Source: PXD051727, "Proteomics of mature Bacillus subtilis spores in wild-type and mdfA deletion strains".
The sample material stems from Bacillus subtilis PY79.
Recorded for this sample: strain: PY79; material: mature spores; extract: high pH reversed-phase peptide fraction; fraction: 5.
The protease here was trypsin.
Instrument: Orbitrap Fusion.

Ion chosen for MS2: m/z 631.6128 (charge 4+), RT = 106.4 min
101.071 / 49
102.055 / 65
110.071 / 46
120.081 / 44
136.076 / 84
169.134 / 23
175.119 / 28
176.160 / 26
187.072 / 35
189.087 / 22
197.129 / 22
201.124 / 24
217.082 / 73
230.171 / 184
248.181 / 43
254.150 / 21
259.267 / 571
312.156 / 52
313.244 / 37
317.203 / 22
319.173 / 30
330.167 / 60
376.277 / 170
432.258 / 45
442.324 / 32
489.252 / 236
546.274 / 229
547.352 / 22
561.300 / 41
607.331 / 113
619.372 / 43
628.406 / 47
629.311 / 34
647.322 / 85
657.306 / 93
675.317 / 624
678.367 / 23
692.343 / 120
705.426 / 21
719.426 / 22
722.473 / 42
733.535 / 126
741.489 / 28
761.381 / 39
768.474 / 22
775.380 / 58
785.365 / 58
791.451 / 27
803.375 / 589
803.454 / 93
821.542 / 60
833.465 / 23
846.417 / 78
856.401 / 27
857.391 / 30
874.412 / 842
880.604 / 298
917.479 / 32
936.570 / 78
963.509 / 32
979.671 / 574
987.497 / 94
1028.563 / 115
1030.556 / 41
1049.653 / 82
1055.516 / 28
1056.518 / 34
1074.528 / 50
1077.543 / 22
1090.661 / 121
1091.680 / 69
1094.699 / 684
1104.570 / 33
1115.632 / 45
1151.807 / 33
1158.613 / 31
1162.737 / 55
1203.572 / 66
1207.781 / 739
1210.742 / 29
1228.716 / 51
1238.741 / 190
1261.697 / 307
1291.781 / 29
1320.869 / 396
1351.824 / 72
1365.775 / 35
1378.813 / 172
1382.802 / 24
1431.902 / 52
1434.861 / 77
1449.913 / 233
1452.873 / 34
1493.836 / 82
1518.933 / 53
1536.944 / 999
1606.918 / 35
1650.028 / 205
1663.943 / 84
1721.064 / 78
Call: (tmt)-SGDGEQAISELLDVFK(tmt)K(tmt)
How sure: near certain
Mods: a TMT 6/10/11-plex tag on the N-terminus, a TMT 6/10/11-plex tag on K16 and a TMT 6/10/11-plex tag on K17
Molecular formula: C104[13C]12H190N23[15N]3O35
Calculated mass: 2522.4201 Da
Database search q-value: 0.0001
Source protein: Copper-sensing transcriptional repressor CsoR (csoR, O32222)
Location: 81-97
Species: Bacillus subtilis
Measured neutral mass: 2522.422 Da
Order taken from the database: G2-D3
Annotation:
  1536.944 y9
  874.412 b7
  1207.781 y6
  1094.699 y5
  675.317 b5
  803.375 b6
  979.671 y4
  1320.869 y7
  880.604 y3
  489.252 b3
  1449.913 y8
  546.274 b4
  1650.028 y10
  230.171 intact tag
  376.277 y1
  733.535 y2
  987.497 b8
  657.306 b5-H2O
  647.322 a5
  846.417 a7
  1721.064 y11
  217.082 internal SE
  1203.572 b10
  102.055 imm(E)
  330.167 internal ISE
  775.380 a6
  785.365 b6-H2O
  1518.933 y9-H2O
  1431.902 y8-H2O
  312.156 internal ISE-H2O
  1074.528 b9
  101.071 imm(Q)
  120.081 imm(F)
  187.072 internal GE
  1056.518 b9-H2O
  857.391 b7-NH3
  856.401 b7-H2O
  201.124 internal IS
  719.426 internal DVFK(tmt)
  317.203 b1
  189.087 internal SE-CO